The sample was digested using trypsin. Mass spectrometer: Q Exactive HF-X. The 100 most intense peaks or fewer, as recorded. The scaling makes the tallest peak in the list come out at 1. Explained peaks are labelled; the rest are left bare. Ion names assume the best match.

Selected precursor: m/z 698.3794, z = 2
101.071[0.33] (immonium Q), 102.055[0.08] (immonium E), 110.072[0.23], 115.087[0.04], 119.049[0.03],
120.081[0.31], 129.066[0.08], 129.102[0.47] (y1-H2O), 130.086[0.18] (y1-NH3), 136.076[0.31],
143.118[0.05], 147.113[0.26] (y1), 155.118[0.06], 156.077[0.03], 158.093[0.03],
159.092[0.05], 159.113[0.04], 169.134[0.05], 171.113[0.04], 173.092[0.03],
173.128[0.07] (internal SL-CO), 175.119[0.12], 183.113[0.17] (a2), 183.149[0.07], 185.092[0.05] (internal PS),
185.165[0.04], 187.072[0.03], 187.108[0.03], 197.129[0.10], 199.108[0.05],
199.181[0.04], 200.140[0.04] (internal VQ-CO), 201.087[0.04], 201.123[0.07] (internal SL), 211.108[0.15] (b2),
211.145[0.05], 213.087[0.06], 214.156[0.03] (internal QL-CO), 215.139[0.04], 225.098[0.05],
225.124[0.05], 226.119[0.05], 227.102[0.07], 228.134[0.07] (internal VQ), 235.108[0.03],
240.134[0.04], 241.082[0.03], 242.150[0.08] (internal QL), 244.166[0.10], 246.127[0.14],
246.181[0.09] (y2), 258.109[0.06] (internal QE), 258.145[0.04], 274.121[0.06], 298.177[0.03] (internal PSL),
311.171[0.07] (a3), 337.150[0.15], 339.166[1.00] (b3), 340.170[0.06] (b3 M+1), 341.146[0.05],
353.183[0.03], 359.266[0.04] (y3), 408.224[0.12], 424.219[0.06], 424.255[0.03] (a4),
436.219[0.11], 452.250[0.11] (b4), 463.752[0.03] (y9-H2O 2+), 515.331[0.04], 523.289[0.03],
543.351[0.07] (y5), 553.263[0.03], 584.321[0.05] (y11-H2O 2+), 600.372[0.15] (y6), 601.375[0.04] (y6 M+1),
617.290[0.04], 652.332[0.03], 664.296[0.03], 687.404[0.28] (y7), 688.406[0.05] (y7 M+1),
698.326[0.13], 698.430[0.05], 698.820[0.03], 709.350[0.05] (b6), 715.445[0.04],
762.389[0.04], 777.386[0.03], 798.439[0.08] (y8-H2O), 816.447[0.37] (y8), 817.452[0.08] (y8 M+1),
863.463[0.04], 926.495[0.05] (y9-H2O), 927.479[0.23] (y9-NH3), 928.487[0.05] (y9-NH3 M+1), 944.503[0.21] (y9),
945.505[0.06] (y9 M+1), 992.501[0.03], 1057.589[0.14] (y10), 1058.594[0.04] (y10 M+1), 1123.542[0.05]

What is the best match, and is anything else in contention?
#1 (-17.03)-QVQLQESGPSLVK (secure, 99%)

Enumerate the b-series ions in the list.
b2, b3, b4 and b6.

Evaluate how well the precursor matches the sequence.
The calculated m/z equals 698.3775; accordingly, the error equals +2.7 ppm.

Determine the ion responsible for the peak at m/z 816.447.
The peak at m/z 816.447 is the ion y8, which here means the last 8 residues (ESGPSLVK), charge 1+.